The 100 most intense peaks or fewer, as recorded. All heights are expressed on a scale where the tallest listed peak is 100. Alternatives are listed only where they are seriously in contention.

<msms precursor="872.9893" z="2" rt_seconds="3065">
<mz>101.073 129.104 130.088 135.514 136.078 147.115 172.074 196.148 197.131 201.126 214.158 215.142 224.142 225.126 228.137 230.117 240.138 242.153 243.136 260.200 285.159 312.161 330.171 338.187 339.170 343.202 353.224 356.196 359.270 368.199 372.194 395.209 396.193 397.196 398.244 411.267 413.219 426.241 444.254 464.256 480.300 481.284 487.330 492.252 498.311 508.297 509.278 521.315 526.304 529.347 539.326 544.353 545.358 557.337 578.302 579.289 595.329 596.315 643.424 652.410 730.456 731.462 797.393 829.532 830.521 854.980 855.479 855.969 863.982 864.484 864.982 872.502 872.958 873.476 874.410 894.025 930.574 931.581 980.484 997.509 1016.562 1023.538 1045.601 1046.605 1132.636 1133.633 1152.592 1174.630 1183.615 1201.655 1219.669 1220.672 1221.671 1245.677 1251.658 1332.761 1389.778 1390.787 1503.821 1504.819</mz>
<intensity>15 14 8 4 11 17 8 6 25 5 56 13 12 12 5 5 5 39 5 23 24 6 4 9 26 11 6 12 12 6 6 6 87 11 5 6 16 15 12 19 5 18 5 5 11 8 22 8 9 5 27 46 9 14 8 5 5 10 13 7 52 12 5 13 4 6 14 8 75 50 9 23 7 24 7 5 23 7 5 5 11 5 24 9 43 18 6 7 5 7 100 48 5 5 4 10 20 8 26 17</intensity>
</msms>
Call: QLNGLSSDTVSVGQVLK (prob. 99%)
Modified residues: none | Source protein: LysM peptidoglycan-binding domain-containing protein (RAK27_17495, A0AAW9KE95) | Location: 175-191 | Taxon: Carnobacterium maltaromaticum | Neutral mass: 1743.964 Da | Stretches of unproven order: Q1-L2
Ion assignments: 1219.669 y12; 396.193 b4-17; 863.982 prec-18(2+); 214.158 a2; 730.456 y7; 864.484 prec-18(2+) isotope; 1220.672 y12 isotope; 544.353 y5; 1132.636 y11; 242.153 b2; 339.170 b3-17; 1503.821 y15; 285.159 internal-LNG; 1045.601 y10; 930.574 y9; 260.200 y2; 509.278 b5-17; 1389.778 y14; 1133.633 y11 isotope; 147.115 y1; 1504.819 y15 isotope; 413.219 b4; 101.073 a1; 129.104 y1-18; 643.424 y6; 829.532 y8; 731.462 y7 isotope; 225.126 b2-17; 356.196 b3; 224.142 b2-18; 359.270 y3; 397.196 b4-17 isotope; 498.311 a5; 343.202 internal-VSVG; 1332.761 y13; 596.315 b6-17; 1046.605 y10 isotope; 338.187 b3-18; 864.982 prec-18(2+) 2nd isotope; 526.304 b5; 545.358 y5 isotope; 1390.787 y14 isotope; 172.074 internal-NG; 508.297 b5-18; 130.088 y1-17; 1201.655 y12-18; 931.581 y9 isotope; 395.209 b4-18; 372.194 internal-NGLS; 487.330 y4; 201.126 internal-LS; 228.137 internal-LN; 595.329 b6-18; 797.393 b8-18; 997.509 b10-18; 1221.671 y12 2nd isotope; 398.244 internal-LNGL; 1183.615 b12-18

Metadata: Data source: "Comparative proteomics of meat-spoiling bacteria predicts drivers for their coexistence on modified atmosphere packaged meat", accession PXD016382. The sample: material: bacterial cells; medium: meat simulation medium; time: exponential growth phase. Digestion enzyme: trypsin. Recorded with HCD fragmentation (instrument: Q Exactive HF-X).